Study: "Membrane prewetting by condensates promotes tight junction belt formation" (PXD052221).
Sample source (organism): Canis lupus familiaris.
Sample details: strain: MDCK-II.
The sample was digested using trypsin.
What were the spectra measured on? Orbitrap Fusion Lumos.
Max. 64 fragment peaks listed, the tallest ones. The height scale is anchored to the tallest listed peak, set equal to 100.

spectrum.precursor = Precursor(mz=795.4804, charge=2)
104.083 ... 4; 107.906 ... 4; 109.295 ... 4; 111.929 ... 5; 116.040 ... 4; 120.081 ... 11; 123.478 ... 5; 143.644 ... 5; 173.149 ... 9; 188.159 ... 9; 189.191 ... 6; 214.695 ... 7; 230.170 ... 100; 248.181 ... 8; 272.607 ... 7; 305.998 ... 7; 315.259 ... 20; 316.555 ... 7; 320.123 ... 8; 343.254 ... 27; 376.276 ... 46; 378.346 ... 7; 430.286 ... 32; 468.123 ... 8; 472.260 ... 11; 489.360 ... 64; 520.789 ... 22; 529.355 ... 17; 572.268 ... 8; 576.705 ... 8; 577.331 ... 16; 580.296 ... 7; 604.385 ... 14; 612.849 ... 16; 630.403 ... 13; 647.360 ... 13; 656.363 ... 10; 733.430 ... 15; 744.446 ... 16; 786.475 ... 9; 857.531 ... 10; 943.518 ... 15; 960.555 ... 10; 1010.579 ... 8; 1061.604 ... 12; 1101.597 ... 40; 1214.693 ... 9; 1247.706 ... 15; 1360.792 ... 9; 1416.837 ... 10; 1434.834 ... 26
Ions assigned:
376.276 y1 +K[+229.1629]
489.360 y2 +L
604.385 y3 +D
733.430 y4 +E
960.555 y6 +NL
1061.604 y7 +T
1247.706 y9 +SV
343.254 b1 +[+229.1629]-L
430.286 b2 +S
529.355 b3 +V
630.403 b4 +T
744.446 b5 +N
857.531 b6 +L
1101.597 b8 +ED
1214.693 b9 +L
315.259 a1
786.475 prec-H2O 2+
230.170 whole tag
ID: [+229.1629]-LSVTNLEDLK[+229.1629] (prob. 99%)
Modifications: a TMT 6/10/11-plex tag on the N-terminus and a TMT 6/10/11-plex tag on K10; Error: +1.3 ppm; Backbone bonds with an ion: 9 of 9; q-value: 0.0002; From protein: Diacylglycerol lipase-beta (DAGLB, A0A8C0NLD6); Residues: 500-509; Species: Canis lupus; Precursor neutral mass: 1588.946 Da